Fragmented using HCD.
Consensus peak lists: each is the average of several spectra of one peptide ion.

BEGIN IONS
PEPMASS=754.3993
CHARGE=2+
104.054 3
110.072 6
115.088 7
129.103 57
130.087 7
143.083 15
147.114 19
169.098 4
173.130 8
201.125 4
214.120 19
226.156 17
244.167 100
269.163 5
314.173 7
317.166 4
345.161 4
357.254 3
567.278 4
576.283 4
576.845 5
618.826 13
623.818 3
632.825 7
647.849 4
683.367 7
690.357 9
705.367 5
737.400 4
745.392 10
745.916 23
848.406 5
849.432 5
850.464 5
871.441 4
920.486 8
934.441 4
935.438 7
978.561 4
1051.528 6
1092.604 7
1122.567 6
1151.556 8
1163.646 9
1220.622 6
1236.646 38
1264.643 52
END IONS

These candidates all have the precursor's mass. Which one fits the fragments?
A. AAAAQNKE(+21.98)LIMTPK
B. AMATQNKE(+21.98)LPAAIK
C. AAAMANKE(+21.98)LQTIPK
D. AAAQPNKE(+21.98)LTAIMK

AAAMANKE(+21.98)LQTIPK, labeled C. Matches among the b and y ions: 8 for A, 2 for B, 16 for C and 5 for D.

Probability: 99%
What each peak is: {"104.054": "imm M", "115.088": "a2", "129.103": "y1-18", "130.087": "y1-17", "143.083": "b2", "147.114": "y1", "214.120": "b3", "226.156": "y2-18", "244.167": "y2", "317.166": "a4", "345.161": "b4", "357.254": "y3", "567.278": "b11-18(2+)", "576.283": "b11(2+)", "623.818": "b12-18(2+)", "632.825": "b12(2+)", "647.849": "y11(2+)", "683.367": "y12(2+)", "745.392": "p-18(2+)", "850.464": "y7", "978.561": "y8", "1092.604": "y9", "1151.556": "b11", "1163.646": "y10", "1236.646": "a12", "1264.643": "b12"}